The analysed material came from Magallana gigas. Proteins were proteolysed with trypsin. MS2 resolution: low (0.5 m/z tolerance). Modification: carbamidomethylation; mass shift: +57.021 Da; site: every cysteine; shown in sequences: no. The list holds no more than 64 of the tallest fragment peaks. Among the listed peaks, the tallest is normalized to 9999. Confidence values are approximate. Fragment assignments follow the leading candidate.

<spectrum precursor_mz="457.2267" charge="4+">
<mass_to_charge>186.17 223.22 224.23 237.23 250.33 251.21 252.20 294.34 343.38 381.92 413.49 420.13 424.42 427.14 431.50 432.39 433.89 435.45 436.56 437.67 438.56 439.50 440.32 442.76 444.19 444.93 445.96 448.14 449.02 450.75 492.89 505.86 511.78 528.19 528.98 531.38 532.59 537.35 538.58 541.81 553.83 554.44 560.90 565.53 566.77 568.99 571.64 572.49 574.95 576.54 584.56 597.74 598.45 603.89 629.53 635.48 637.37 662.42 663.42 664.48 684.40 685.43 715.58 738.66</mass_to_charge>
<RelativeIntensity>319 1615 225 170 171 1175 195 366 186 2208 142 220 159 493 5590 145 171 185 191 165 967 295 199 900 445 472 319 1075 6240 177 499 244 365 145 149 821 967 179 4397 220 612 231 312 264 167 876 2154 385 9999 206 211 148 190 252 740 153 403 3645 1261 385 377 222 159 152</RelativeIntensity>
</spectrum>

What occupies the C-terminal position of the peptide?
Lysine, i.e. K.

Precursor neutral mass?
1824.878 Da. Working: subtract the proton mass 1.00728 from the m/z, then multiply by 4.

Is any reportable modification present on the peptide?
None to report.

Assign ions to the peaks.
y2 (294.34), y10^2 (629.53), b6 (684.40), a2 (186.17), y13-H2O^3 or y13-NH3^3 (532.59), y13^3 or y4 (538.58), b6 iso1 (685.43)

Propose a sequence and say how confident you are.
#1 NVHFADSFNKKDEFK (secure)

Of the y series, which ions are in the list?
y2 and y10.

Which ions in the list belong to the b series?
b6.